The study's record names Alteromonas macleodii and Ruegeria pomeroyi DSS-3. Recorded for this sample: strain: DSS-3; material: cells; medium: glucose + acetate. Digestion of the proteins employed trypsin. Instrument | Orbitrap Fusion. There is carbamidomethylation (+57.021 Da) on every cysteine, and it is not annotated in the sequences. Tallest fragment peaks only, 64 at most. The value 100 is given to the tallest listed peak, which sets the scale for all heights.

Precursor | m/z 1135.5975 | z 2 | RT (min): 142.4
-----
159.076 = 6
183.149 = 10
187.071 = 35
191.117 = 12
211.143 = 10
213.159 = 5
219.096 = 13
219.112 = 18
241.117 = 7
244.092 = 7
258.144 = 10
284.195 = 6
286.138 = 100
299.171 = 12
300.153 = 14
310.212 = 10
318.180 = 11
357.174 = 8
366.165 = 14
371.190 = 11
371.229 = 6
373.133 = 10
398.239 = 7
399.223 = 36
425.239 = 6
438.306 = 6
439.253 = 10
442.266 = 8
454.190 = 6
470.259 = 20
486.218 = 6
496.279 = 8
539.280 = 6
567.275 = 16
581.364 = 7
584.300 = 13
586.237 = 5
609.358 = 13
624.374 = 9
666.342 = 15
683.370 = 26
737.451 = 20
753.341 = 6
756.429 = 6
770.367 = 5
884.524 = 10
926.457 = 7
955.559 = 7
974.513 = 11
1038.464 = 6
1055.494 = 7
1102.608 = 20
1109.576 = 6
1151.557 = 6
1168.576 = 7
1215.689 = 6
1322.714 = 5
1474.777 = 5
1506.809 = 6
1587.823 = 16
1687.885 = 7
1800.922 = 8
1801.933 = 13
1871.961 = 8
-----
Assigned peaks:
m/z 286.138: b3
m/z 399.223: b4
m/z 187.071: b2
m/z 683.370: b7
m/z 470.259: b5
m/z 1102.608: y10
m/z 219.112: internal FA
m/z 1587.823: y14
m/z 567.275: b6-NH3
m/z 666.342: b7-NH3
m/z 366.165: y3
m/z 300.153: internal EGL
m/z 584.300: b6
m/z 609.358: internal PIVEGL
m/z 1801.933: y16 13C
m/z 219.096: y2
m/z 191.117: internal FA-CO
m/z 299.171: internal LAN
m/z 318.180: internal GLF
m/z 974.513: y9
m/z 211.143: internal PI
m/z 373.133: internal NEE
m/z 258.144: a3
m/z 439.253: internal PIVE
m/z 183.149: internal PI-CO
m/z 310.212: internal PIV
m/z 1800.922: y16
m/z 442.266: a5
m/z 1871.961: y17
m/z 1055.494: b10
m/z 926.457: b9
m/z 398.239: internal VLAN
m/z 1168.576: b11
m/z 244.092: internal NE
m/z 159.076: a2
m/z 371.229: a4
m/z 1038.464: b10-NH3
m/z 486.218: internal NEEI
m/z 1151.557: b11-NH3
m/z 1506.809: b14
m/z 1215.689: y11
m/z 438.306: internal KPIV
m/z 284.195: internal AVL
m/z 213.159: internal VL
Candidate sequences:
1. DAVLANVNEEIKPIVEGLFAE: confident, 99%
Modifications: none
Molecular formula: C102H164N24O34
Theoretical neutral mass: 2269.1842 Da
Precursor mass error: -1.6 ppm
Bond coverage: 13 of 20
Protein: TRAP dicarboxylate transporter, DctP subunit, putative (SPO1721, Q5LSP4)
Protein positions: 320-340
Residues the ladder does not order: D1-A2, N8-E9, P13-I14, V15-L18, A20-E21